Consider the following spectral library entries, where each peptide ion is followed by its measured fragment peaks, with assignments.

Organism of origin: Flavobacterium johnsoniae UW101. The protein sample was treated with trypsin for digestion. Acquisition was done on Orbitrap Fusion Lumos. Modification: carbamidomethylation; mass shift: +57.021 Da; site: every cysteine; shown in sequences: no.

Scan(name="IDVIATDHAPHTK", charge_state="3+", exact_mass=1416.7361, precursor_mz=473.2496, peaks=[
    (129.101, 64, "y_1-H2O"),
    (130.085, 13, "y_1-NH3"),
    (147.112, 25, "y_1"),
    (157.133, 17, "int IA-CO"),
    (175.118, 19),
    (183.112, 29),
    (185.127, 12, "int IA"),
    (185.164, 94),
    (186.123, 14),
    (187.107, 52, "int DV-CO"),
    (196.143, 22),
    (197.127, 38),
    (201.122, 49, "a_2"),
    (213.159, 31),
    (214.154, 17),
    (215.102, 47, "int DV"),
    (229.117, 66, "b_2"),
    (230.149, 10, "y_2-H2O"),
    (235.118, 31, "int PH"),
    (248.159, 38, "y_2"),
    (270.180, 10),
    (288.202, 34),
    (327.128, 14),
    (328.185, 17, "b_3"),
    (328.197, 24),
    (339.164, 11),
    (345.687, 17, "y_6^2"),
    (385.218, 12, "y_3"),
    (403.198, 11, "y_7^2"),
    (425.176, 11, "int ATDH"),
    (444.718, 13, "y_8-H2O^2"),
    (453.722, 20, "y_8^2"),
    (455.223, 19),
    (464.227, 15),
    (464.259, 27, "y_4-H2O"),
    (480.236, 21, "y_9-H2O^2"),
    (482.270, 100, "y_4"),
    (489.241, 49, "y_9^2"),
    (496.213, 24),
    (522.313, 24),
    (536.778, 14, "y_10-H2O^2"),
    (545.782, 34, "y_10^2"),
    (553.307, 30, "y_5"),
    (577.292, 25),
    (582.249, 25),
    (595.317, 12, "y_11^2"),
    (595.818, 12, "y_11^2 13C"),
    (609.295, 10),
    (646.312, 29),
    (652.830, 20, "y_12^2"),
    (686.307, 20),
    (690.364, 41, "y_6"),
    (701.409, 11),
    (702.400, 22),
    (733.379, 57),
    (805.391, 25, "y_7"),
    (815.497, 11),
    (823.390, 12),
    (832.450, 10),
    (888.427, 14, "y_8-H2O"),
    (906.437, 44, "y_8"),
    (959.466, 23, "y_9-H2O"),
    (977.474, 83, "y_9"),
    (1090.559, 17, "y_10")
])
Conf.: 99%

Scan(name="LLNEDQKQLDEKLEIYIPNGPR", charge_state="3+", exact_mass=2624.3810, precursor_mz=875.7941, peaks=[
    (199.180, 48, "a_2"),
    (215.138, 4, "int LE-CO"),
    (216.097, 5, "int NE-CO"),
    (226.081, 6, "int NE-H2O"),
    (227.174, 18, "b_2"),
    (228.133, 6, "int LN"),
    (239.149, 5),
    (240.133, 20),
    (243.133, 9, "int LE"),
    (244.092, 19, "int NE"),
    (249.159, 4),
    (255.144, 4, "y_2-NH3"),
    (257.160, 4, "int QK"),
    (312.165, 6, "y_3-NH3"),
    (329.192, 7, "y_3"),
    (341.217, 9, "b_3"),
    (353.217, 4, "int EKL-H2O"),
    (355.160, 5),
    (356.217, 4, "int LEI"),
    (357.175, 6, "int LNE"),
    (359.118, 9, "int NED"),
    (371.227, 6, "int EKL"),
    (376.145, 4),
    (426.208, 7, "y_4-NH3"),
    (480.254, 6),
    (485.270, 4, "int KQLD"),
    (487.176, 7, "int NEDQ"),
    (506.234, 8),
    (523.260, 28, "y_5-NH3"),
    (540.287, 93, "y_5"),
    (585.286, 4, "b_5"),
    (596.302, 5),
    (613.329, 4),
    (614.313, 5),
    (636.344, 4, "y_6-NH3"),
    (653.370, 33, "y_6"),
    (726.305, 4),
    (728.370, 5),
    (743.329, 6),
    (799.406, 4, "y_7-NH3"),
    (816.432, 98, "y_7"),
    (839.391, 5),
    (841.440, 4, "b_7"),
    (856.416, 7),
    (857.406, 5),
    (929.515, 73, "y_8"),
    (951.487, 5, "b_8-H2O"),
    (952.478, 5),
    (969.496, 9, "b_8"),
    (971.439, 6),
    (1040.547, 9, "y_9-H2O"),
    (1058.557, 100, "y_9"),
    (1082.577, 5, "b_9"),
    (1100.479, 4),
    (1171.641, 68, "y_10"),
    (1197.603, 8, "b_10"),
    (1200.608, 5),
    (1228.588, 5),
    (1299.734, 11, "y_11"),
    (1326.646, 5, "b_11"),
    (1428.775, 12, "y_12"),
    (1543.802, 13, "y_13"),
    (1656.884, 9, "y_14"),
    (1784.942, 4, "y_15")
])
Conf.: 99%

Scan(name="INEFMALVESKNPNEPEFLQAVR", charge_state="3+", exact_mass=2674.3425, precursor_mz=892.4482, peaks=[
    (175.117, 9, "y_1"),
    (183.111, 5),
    (200.138, 3, "a_2"),
    (211.106, 7, "b_2-NH3"),
    (212.102, 7, "int NP"),
    (213.158, 4, "int LV"),
    (216.133, 12, "int SK"),
    (226.081, 6, "int NE-H2O"),
    (227.101, 6, "int EP"),
    (228.133, 24, "b_2"),
    (229.117, 4, "int VE"),
    (244.091, 15, "int NE"),
    (277.116, 5, "int EF"),
    (279.114, 5, "int FM"),
    (284.195, 4, "int ALV"),
    (316.167, 6, "int MAL"),
    (327.165, 4, "int ESK-H2O"),
    (330.176, 4, "int SKN"),
    (340.148, 6, "b_3-NH3"),
    (341.145, 7, "int PNE"),
    (345.175, 4, "int ESK"),
    (345.223, 9, "y_3"),
    (350.151, 9, "int FMA"),
    (357.175, 21, "b_3"),
    (373.148, 4, "int NEF-H2O"),
    (374.132, 3),
    (374.169, 4, "int PEF"),
    (390.145, 4),
    (391.159, 18, "int NEF"),
    (441.207, 5),
    (455.187, 3, "int NPNE"),
    (459.220, 12, "int ESKN"),
    (461.184, 4),
    (473.280, 7, "y_4"),
    (487.215, 4, "b_4-NH3"),
    (504.242, 4, "b_4"),
    (522.199, 4, "int NEFM"),
    (558.285, 7),
    (576.208, 4),
    (586.363, 9, "y_5"),
    (593.236, 5),
    (689.293, 5, "b_6-NH3"),
    (706.318, 9, "b_6"),
    (733.431, 17, "y_6"),
    (862.471, 8, "y_7"),
    (873.445, 4),
    (879.436, 4, "y_15^2"),
    (898.423, 4, "b_16-H2O^2"),
    (928.971, 4, "y_16^2"),
    (942.503, 3, "y_8-NH3"),
    (959.524, 100, "y_8"),
    (1070.555, 5, "y_9-H2O"),
    (1088.566, 16, "y_9"),
    (1185.585, 3, "y_10-NH3"),
    (1202.609, 11, "y_10"),
    (1281.646, 4),
    (1282.638, 10, "y_11-NH3"),
    (1299.659, 99, "y_11"),
    (1396.681, 6, "y_12-NH3"),
    (1413.701, 33, "y_12"),
    (1541.797, 4, "y_13"),
    (1628.822, 6, "y_14"),
    (1629.827, 7, "y_14 13C"),
    (1757.873, 4, "y_15")
])
Conf.: 99%

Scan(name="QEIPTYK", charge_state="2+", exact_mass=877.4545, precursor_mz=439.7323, peaks=[
    (101.070, 6, "a_1"),
    (129.065, 3),
    (129.101, 25, "y_1-H2O"),
    (130.085, 20, "y_1-NH3"),
    (136.075, 30, "immonium Y"),
    (147.112, 33, "y_1"),
    (167.081, 2),
    (171.112, 6, "int PT-CO"),
    (181.096, 14, "int PT-H2O"),
    (183.148, 1, "int IP-CO"),
    (195.075, 8),
    (197.127, 2),
    (199.107, 12, "int PT"),
    (211.143, 2, "int IP"),
    (212.102, 12),
    (213.086, 8),
    (230.112, 9, "a_2"),
    (237.122, 5, "int TY-CO"),
    (240.097, 36, "b_2-H2O"),
    (241.081, 15, "b_2-NH3"),
    (253.141, 4),
    (254.641, 12, "y_4^2"),
    (258.107, 11, "b_2"),
    (265.117, 2, "int TY"),
    (292.164, 9, "y_2-H2O"),
    (293.148, 2, "y_2-NH3"),
    (294.180, 2),
    (308.159, 4),
    (310.175, 51, "y_2"),
    (326.170, 4),
    (335.171, 2),
    (344.159, 14, "int PTY-H2O"),
    (353.180, 41, "b_3-H2O"),
    (362.169, 7, "int PTY"),
    (371.191, 3, "b_3"),
    (380.180, 5),
    (393.211, 5, "y_3-H2O"),
    (403.195, 4),
    (408.714, 2),
    (411.222, 23, "y_3"),
    (421.206, 14),
    (421.722, 4),
    (430.727, 23, "parent-H2O^2"),
    (447.258, 2),
    (450.232, 4, "b_4-H2O"),
    (464.248, 2),
    (472.253, 2),
    (475.252, 1, "int IPTY"),
    (490.264, 18, "y_4-H2O"),
    (507.254, 5),
    (508.274, 100, "y_4"),
    (523.285, 2),
    (533.269, 19),
    (551.279, 14, "b_5-H2O"),
    (603.347, 2, "y_5-H2O"),
    (621.357, 15, "y_5"),
    (642.320, 2),
    (668.335, 2),
    (670.315, 2),
    (686.347, 4),
    (696.331, 2),
    (714.341, 2, "b_6-H2O"),
    (732.383, 2, "y_6-H2O"),
    (750.398, 3, "y_6")
])
Conf.: 99%